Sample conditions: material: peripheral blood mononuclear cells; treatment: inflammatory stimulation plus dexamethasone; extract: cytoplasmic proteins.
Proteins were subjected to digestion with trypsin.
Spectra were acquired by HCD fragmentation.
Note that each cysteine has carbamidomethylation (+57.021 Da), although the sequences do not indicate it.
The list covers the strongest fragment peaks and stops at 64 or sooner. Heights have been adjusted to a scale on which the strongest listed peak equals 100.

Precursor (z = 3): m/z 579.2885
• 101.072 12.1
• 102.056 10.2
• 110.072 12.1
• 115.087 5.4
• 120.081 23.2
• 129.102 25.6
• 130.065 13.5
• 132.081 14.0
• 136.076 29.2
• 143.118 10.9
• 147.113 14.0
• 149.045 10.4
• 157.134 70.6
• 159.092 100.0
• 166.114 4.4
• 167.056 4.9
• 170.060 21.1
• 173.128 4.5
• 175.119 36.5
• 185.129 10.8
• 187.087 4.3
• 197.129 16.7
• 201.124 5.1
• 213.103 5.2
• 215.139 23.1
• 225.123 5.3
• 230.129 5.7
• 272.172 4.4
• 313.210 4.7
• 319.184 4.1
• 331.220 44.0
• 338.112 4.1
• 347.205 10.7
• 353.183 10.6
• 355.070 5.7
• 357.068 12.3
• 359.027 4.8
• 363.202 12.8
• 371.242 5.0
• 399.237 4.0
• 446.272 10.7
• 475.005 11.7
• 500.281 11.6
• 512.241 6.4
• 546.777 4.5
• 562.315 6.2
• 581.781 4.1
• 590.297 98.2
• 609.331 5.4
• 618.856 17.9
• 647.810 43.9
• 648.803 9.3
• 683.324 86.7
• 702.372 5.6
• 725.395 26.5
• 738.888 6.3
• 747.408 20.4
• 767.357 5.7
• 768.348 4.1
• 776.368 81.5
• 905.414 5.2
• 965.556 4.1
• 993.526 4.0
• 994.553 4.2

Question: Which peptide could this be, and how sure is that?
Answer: ALWADSGIQNAYDRR
Certainty: 99%

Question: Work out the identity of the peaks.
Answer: 175.119 [y1] | 331.220 [y2] | 166.114 [y2++] | 546.777 [y9++] | 590.297 [y10++] | 647.810 [y11++] | 683.324 [y12++] | 776.368 [y13++] | 185.129 [b2] | 313.210 [y2-H2O] | 905.414 [y7-NH3] | 581.781 [y10-NH3++] | 767.357 [y13-H2O++] | 157.134 [a2] | 101.072 [Q immonium] | 136.076 [Y immonium] | 159.092 [W immonium]